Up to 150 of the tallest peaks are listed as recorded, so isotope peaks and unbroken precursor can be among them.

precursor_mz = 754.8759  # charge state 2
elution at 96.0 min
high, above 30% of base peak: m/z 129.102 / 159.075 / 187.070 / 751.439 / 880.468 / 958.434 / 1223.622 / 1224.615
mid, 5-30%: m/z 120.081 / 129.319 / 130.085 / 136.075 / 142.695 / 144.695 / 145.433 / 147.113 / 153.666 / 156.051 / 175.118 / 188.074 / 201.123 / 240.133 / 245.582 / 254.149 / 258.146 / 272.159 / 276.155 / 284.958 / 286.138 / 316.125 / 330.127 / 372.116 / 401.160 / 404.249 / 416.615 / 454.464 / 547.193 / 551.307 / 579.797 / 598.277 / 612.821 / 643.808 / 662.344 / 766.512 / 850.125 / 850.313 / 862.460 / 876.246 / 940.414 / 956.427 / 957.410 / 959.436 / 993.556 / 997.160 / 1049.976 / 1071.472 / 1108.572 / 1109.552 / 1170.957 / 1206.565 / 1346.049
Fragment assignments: 147.113 y1, 276.155 y2, 404.249 y3, 551.307 y4, 751.439 y6, 880.468 y7, 993.556 y8, 1108.572 y9, 1223.622 y10, 187.070 b2, 286.138 b3, 401.160 b4, 958.434 b9, 129.102 y1-H2O, 130.085 y1-NH3, 862.460 y7-H2O, 1206.565 y10-NH3, 940.414 b9-H2O, 159.075 a2, 258.146 a3, 201.123 int(SL), 330.127 int(VDD), 120.081 Imm-F, 188.074 b2 M+1, 959.436 b9 M+1, 1224.615 y10 M+1
Best hit: DAVDDLESLFKEK
Confidence in the match: 99%
Molecular formula: C66H105N15O25
Calculated monoisotopic mass: 1507.7406 Da
Matched intensity: 69%
Bonds covered: 10 of 12
Species: Saccharomyces cerevisiae
Residues the ladder does not order: D1-A2, S8-L9

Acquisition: Species of origin: Saccharomyces cerevisiae. Sample conditions: strain: S288c (ATCC 204508); material: tryptic digest of whole cells with spiked-in protein digests; spike-in mixture: sample 1. Enzyme: trypsin. The measurements used Q Exactive as the mass spectrometer and HCD for fragmentation.